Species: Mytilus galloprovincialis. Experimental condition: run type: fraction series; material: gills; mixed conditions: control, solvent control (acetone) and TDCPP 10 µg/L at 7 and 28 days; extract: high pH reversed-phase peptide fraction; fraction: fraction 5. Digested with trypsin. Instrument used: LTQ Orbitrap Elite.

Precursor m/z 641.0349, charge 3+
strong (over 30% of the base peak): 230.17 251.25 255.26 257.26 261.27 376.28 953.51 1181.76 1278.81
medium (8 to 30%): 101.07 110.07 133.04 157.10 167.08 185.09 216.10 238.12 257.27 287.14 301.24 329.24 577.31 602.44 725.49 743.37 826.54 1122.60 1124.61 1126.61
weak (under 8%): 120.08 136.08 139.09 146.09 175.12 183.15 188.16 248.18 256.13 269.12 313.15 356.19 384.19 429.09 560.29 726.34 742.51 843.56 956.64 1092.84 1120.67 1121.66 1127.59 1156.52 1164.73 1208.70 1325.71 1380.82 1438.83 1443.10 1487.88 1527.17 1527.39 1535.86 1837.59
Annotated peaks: 376.28 is y1, 742.51 is y4, 843.56 is y5, 956.64 is y6, 1181.76 is y8, 1278.81 is y9, 185.09 is b2, 256.13 is b3, 313.15 is b4, 384.19 is b5, 725.49 is y4-NH3, 826.54 is y5-NH3, 1164.73 is y8-NH3, 167.08 is b2-H2O, 238.12 is b3-H2O, 157.10 is a2, 356.19 is a5, 216.10 is internal SAG, 287.14 is internal SAGA, 101.07 is immonium Q, 133.04 is immonium C(cam), 230.17 is whole tag
Likeliest peptide: PSAGAVC[+57.0215]PPQITPLRK[+229.1629]
Estimated probability: 99%
Mods: carbamidomethylation on C7 and a TMT 6/10/11-plex tag on K16
Formula: C82[13C]4H146N23[15N]O23S
Mass error: +0.6 ppm
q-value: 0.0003
Residues whose order the peaks leave open: P1-S2, V6-C7, P9-Q10, P13-R15